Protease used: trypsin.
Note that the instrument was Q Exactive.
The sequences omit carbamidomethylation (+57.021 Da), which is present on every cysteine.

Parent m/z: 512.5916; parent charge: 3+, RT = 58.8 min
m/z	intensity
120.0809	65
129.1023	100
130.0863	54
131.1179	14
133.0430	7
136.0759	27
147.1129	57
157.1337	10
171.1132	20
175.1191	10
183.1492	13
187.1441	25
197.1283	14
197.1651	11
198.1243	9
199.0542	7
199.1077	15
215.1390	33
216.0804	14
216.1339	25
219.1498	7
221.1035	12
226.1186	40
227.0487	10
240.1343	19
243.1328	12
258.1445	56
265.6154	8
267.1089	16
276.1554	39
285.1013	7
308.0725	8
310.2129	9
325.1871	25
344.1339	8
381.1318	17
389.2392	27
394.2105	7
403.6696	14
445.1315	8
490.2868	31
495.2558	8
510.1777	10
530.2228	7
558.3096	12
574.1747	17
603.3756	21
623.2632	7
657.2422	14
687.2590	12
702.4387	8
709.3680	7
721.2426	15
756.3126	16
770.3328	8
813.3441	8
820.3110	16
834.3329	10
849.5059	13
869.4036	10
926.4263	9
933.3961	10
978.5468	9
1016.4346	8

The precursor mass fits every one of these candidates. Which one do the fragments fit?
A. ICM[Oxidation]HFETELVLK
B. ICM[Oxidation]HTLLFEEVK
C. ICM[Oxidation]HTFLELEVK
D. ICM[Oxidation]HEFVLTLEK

D
Series b and y, matched ions: 5 for A, 3 for B, 4 for C and 13 for D.

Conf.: 0.99
Fragment matches: imm F (120.08), y1-18 (129.10), y1-17 (130.09), imm C(cam) (133.04), y1 (147.11), y2-18 (258.14), y2 (276.16), b5^2 (344.13), y3 (389.24), int. CM[Oxidation]H (445.13), y4 (490.29), y9^2 (558.31), int. CM[Oxidation]HE (574.17), y5 (603.38), b5-64 (623.26), b5 (687.26), y6 (702.44), b6-64 (770.33), b6 (834.33), y7 (849.51), b7-64 (869.40), b7 (933.40), y8 (978.55)